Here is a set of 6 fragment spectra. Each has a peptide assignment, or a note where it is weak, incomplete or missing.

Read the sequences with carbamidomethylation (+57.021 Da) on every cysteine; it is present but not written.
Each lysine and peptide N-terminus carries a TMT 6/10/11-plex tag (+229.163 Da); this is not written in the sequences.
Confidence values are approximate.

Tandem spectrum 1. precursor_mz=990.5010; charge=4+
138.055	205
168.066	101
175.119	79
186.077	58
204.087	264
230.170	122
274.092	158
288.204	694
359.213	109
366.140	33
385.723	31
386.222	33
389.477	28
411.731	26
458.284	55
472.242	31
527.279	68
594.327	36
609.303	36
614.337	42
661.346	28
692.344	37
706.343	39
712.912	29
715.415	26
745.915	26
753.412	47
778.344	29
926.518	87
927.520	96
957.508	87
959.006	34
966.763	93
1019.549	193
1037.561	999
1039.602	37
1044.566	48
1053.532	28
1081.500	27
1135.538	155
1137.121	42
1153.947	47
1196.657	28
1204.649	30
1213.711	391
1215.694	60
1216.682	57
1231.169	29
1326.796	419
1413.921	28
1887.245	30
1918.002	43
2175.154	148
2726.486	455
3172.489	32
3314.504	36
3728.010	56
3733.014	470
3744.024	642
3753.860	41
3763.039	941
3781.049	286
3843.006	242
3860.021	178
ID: EVS(ph)SRPST(ph)PGLSVVSGISATSEDIPNKIEDLR 0.40 or EVSS(ph)RPST(ph)PGLSVVSGISATSEDIPNKIEDLR 0.30 or EVS(ph)SRPS(ph)TPGLSVVSGISATSEDIPNKIEDLR 0.05 or EVSS(ph)RPS(ph)TPGLSVVSGISATSEDIPNKIEDLR 0.05
Positional isomers that this scan does not fully resolve.
Peak labels, taking the likeliest candidate: 288.204 (y2), 2726.486 (y24), 1326.796 (y9), 1213.711 (y8), 1135.538 (b8-H3PO4), 230.170 (tag ion), 359.213 (b1), 927.520 (internal PNKIED iso1), 926.518 (internal PNKIED), 175.119 (y1), 458.284 (b2), 614.337 (b4-H3PO4), 1137.121 (y19^2+), 959.006 (y15^2+), 385.723 (b5-H3PO4^2+), 715.415 (internal KIED)

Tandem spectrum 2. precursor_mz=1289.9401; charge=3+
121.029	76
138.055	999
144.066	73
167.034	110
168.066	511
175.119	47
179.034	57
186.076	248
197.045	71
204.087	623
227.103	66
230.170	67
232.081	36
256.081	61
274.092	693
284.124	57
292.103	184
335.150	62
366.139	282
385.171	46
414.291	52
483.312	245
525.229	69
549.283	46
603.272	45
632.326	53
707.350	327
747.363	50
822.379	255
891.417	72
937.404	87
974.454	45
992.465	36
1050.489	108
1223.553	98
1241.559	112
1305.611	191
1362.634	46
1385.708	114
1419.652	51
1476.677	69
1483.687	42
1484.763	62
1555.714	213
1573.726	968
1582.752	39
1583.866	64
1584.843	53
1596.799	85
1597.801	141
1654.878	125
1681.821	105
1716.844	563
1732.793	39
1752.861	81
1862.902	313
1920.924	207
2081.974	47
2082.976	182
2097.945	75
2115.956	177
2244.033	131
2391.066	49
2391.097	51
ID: LAS(ph)PSGSTSSGLEVVAPEGTSAPGGGPGTLDDSATICR 0.98
Peak labels: 1573.726 (y16), 707.350 (y6), 822.379 (y7), 483.312 (b3-H3PO4), 1555.714 (y16-H2O), 1305.611 (y12), 2115.956 (y22), 1654.878 (b16-H3PO4), 1385.708 (b13-H3PO4), 1241.559 (b11), 1050.489 (y9), 1681.821 (b15), 1223.553 (b11-H2O), 937.404 (y8), 1752.861 (b16), 2097.945 (y22-H2O), 891.417 (b7-H2O), 1476.677 (y15), 230.170 (tag ion), 335.150 (y2), 284.124 (internal PEG), 414.291 (b2), 1419.652 (y14), 747.363 (b5-H2O), 175.119 (y1), 549.283 (y4), 385.171 (internal PEGT), 1362.634 (y13), 1483.687 (b13), 1582.752 (b14), 992.465 (b8-H2O)

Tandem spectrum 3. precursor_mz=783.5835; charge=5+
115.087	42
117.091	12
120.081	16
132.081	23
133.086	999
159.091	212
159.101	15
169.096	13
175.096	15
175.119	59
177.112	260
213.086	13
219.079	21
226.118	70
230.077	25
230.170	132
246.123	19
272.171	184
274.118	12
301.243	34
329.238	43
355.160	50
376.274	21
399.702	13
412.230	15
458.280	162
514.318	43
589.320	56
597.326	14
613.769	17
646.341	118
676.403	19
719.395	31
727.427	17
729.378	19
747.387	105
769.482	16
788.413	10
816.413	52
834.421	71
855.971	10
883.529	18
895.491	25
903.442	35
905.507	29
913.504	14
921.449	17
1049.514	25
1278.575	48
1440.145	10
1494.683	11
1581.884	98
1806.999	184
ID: VEMGTSSQNDVDMSWIPQETLNQINKAS(ph)PR 0.99
Peak labels: 159.091 (imm(W)), 1806.999 (y14-H3PO4), 272.171 (y2), 458.280 (b2), 230.170 (tag ion), 646.341 (b4), 747.387 (b5), 1581.884 (y12-H3PO4), 834.421 (b6), 226.118 (internal PQ), 175.119 (y1), 589.320 (b3), 816.413 (b6-H2O), 355.160 (internal PQE), 1278.575 (b10), 329.238 (b1), 903.442 (b7-H2O), 301.243 (a1), 719.395 (a5), 1049.514 (b8), 230.077 (internal ND), 219.079 (internal MS), 676.403 (y10-H3PO4^2+), 246.123 (internal SW-CO), 729.378 (b5-H2O), 883.529 (y6-H3PO4), 921.449 (b7), 769.482 (y5-H3PO4), 412.230 (y4-H3PO4), 274.118 (internal SW)

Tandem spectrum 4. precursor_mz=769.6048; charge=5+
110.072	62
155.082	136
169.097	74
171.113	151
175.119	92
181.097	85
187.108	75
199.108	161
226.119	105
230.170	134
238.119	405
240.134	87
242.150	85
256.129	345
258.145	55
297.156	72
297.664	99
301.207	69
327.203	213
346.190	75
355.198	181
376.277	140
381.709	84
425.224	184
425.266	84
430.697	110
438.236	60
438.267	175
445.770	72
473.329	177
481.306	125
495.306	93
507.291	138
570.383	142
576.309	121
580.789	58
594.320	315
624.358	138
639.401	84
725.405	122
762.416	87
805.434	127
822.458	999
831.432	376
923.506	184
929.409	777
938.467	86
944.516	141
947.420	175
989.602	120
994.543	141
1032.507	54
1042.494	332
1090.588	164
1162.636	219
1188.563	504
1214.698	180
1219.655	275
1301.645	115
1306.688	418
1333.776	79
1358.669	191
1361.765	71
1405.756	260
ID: AHS(ph)SPASLQLGAVSPGTLTPTGVVSGPAATPTAQHLR 0.50 or AHSS(ph)PASLQLGAVSPGTLTPTGVVSGPAATPTAQHLR 0.45
Positional isomers that this scan does not fully resolve.
Peak labels, taking the likeliest candidate: 822.458 (y7), 929.409 (b7-H2O), 1188.563 (b9), 1306.688 (y13), 238.119 (internal SPA-H2O), 256.129 (internal SPA), 1042.494 (b8-H2O), 594.320 (b4-H3PO4), 1219.655 (y12), 1405.756 (y14), 1162.636 (y11), 1358.669 (b11), 425.224 (b7-H3PO4^2+), 923.506 (y8), 355.198 (internal AVSP), 438.267 (b2), 947.420 (b7), 1090.588 (b9-H3PO4), 199.108 (internal TP), 171.113 (internal LG), 994.543 (y9), 507.291 (b3-H3PO4), 624.358 (y5), 155.082 (internal PG), 230.170 (tag ion), 805.434 (y7-NH3), 725.405 (y6), 1301.645 (b10), 430.697 (b6^2+), 226.119 (internal GPA), 297.664 (b4-H3PO4^2+), 175.119 (y1), 762.416 (b6-H3PO4), 240.134 (internal PAA), 242.150 (internal LQ), 181.097 (internal TP-H2O), 381.709 (b6-H3PO4^2+), 425.266 (y3), 346.190 (b5-H3PO4^2+), 187.108 (internal VS), 169.097 (internal PA), 297.156 (internal GPAA), 301.207 (b1), 110.072 (imm(H)), 438.236 (internal PAATP), 258.145 (internal AVS)

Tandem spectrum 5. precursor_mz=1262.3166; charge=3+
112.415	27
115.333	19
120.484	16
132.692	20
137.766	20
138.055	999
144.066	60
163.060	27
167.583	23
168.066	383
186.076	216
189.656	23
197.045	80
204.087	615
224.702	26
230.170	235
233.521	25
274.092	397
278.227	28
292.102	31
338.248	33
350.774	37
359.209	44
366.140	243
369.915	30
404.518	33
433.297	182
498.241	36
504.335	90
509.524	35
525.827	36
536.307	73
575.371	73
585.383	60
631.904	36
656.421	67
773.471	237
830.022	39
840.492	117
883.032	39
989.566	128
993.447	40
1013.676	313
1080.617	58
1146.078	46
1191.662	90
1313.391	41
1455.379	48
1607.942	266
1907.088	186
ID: ELLAKPIGPDDAIDALSSDFTCGS(ph)PTAAGK 0.60 or ELLAKPIGPDDAIDALS(ph)SDFTCGSPTAAGK 0.15 or ELLAKPIGPDDAIDALSSDFT(ph)CGSPTAAGK 0.05 or ELLAKPIGPDDAIDALSS(ph)DFTCGSPTAAGK 0.05
Positional isomers that this scan does not fully resolve.
Peak labels, taking the likeliest candidate: 1013.676 (b5), 1607.942 (b11), 773.471 (y6), 230.170 (tag ion), 1907.088 (b14), 433.297 (y2), 989.566 (b15^2+), 504.335 (y3), 575.371 (y4), 656.421 (b4), 585.383 (b3), 1080.617 (b17-H2O^2+), 359.209 (b1)

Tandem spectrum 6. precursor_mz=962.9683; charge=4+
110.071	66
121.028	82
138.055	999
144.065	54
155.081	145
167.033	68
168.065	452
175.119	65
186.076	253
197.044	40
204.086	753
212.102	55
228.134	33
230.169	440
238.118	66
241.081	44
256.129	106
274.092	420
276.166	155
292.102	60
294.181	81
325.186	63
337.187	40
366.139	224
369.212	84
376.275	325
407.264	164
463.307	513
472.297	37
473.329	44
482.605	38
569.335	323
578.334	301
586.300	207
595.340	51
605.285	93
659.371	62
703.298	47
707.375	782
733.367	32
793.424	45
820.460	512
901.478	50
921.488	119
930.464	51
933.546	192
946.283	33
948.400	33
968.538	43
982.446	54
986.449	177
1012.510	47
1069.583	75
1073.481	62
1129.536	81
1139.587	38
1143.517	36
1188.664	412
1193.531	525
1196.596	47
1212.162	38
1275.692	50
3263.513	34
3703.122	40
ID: RNS(ph)PM(ox)AQT(ph)PPCHLPNIPGVTSPGTLIEDSK 0.90
Peak labels: 707.375 (y4), 1193.531 (b8-H3PO4), 463.307 (y2), 820.460 (y5), 230.169 (tag ion), 1188.664 (y9), 376.275 (y1), 569.335 (b3-H3PO4), 578.334 (y3), 933.546 (y6), 256.129 (internal PGT), 605.285 (internal PPCHL), 369.212 (internal PGTL), 110.071 (imm(H)), 238.118 (internal PGT-H2O), 325.186 (internal LPN), 982.446 (b6), 1275.692 (y10), 1012.510 (b7-H3PO4), 968.538 (y17-H2O^2+), 948.400 (b13^2+)

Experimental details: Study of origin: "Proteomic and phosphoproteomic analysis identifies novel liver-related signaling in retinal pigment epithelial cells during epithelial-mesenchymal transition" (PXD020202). The sample under study is from Homo sapiens. The study examines early signaling and protein abundance changes during epithelial-mesenchymal transition of human induced pluripotent stem cell-derived retinal pigment epithelium monolayers. EMT was induced by enzymatic dissociation or by co-treatment with TGF-beta and TNF-alpha, and the proteome and phosphoproteome were measured at 1 hour and 12 hours. Ten samples were multiplexed with TMT 10-plex. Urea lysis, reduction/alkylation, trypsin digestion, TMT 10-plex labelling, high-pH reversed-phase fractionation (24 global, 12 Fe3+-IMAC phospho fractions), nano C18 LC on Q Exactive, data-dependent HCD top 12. Protease used: trypsin. Instrument of acquisition: Q Exactive. The software merged each recognised isotope cluster into one peak at charge 1.